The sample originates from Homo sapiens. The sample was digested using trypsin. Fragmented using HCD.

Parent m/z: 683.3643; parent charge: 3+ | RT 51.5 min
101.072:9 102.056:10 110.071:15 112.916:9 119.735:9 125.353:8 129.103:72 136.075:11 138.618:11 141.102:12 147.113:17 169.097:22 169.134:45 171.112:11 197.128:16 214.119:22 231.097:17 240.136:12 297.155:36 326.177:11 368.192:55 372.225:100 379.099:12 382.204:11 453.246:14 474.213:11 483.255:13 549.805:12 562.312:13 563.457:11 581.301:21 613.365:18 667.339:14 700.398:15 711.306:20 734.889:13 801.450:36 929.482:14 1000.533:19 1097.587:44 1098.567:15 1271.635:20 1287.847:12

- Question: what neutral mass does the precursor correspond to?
  M = (m/z − 1.00728) × 3 = 2047.071 Da.

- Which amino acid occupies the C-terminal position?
  Lysine, symbol K.

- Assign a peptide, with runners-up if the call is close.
  VNPAAQPVSSPAQTSLQPGAK
Confidence in the match: 0.99

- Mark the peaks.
  101.072 imm(Q)
129.103 y1-H2O
147.113 y1
214.119 b2
240.136 PAA internal
297.155 AQP internal
368.192 PAAQ internal
372.225 y4
382.204 b4
453.246 b5
483.255 y5-NH3
581.301 b6
613.365 y6
700.398 y7
801.450 y8
1000.533 y10
1097.587 y11
1271.635 y13

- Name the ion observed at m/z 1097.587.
  m/z 1097.587: y11, the last 11 residues (PAQTSLQPGAK), charge 1+.

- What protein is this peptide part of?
  Neuron navigator 2 (NAV2, Q8IVL1), residues 1293 to 1313.

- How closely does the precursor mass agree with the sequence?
  Calculation gives m/z 683.3639, hence an error of +0.6 ppm.